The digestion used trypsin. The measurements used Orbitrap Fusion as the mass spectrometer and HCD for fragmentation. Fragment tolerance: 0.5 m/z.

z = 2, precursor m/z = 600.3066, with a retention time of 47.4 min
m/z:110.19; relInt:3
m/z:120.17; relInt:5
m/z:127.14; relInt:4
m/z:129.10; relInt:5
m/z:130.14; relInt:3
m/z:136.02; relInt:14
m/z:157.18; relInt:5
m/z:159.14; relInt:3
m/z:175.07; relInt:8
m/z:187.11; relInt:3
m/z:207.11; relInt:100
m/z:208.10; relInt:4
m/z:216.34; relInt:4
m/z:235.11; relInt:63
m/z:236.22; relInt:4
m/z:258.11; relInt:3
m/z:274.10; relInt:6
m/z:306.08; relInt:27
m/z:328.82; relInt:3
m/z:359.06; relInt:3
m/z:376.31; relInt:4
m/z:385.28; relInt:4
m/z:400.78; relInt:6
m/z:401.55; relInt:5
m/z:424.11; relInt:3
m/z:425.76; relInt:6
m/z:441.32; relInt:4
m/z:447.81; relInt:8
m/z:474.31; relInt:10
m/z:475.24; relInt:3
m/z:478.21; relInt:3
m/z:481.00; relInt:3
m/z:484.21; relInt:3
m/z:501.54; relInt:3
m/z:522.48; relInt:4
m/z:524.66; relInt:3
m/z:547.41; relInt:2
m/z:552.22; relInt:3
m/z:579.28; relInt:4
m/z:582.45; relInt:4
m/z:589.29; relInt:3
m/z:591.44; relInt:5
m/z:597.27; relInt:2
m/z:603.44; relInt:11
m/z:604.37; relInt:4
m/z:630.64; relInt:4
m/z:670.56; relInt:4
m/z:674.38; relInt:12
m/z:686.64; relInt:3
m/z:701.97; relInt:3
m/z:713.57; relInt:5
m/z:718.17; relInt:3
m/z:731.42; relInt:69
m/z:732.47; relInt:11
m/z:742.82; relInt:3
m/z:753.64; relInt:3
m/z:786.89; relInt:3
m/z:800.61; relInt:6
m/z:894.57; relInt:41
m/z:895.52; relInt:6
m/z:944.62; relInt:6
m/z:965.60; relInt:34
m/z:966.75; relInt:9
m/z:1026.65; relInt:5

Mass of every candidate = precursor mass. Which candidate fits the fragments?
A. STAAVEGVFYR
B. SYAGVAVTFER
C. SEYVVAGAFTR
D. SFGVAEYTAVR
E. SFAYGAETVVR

E, sequence SFAYGAETVVR. The matched b and y ions number 2 for A, 4 for B, 1 for C, 5 for D and 12 for E.

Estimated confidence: 99%
Interpreted peaks: 120.17 imm. F, 136.02 imm. Y, 157.18 y1-H2O+, 175.07 y1+, 207.11 a2+, 235.11 b2+, 274.10 y2+, 306.08 b3+, 441.32 a4+, 474.31 y4+, 475.24 y4+ M+1, 579.28 b6-H2O+, 597.27 b6+, 603.44 y5+, 604.37 y5+ M+1, 674.38 y6+, 731.42 y7+, 732.47 y7+ M+1, 894.57 y8+, 895.52 y8+ M+1, 965.60 y9+, 966.75 y9+ M+1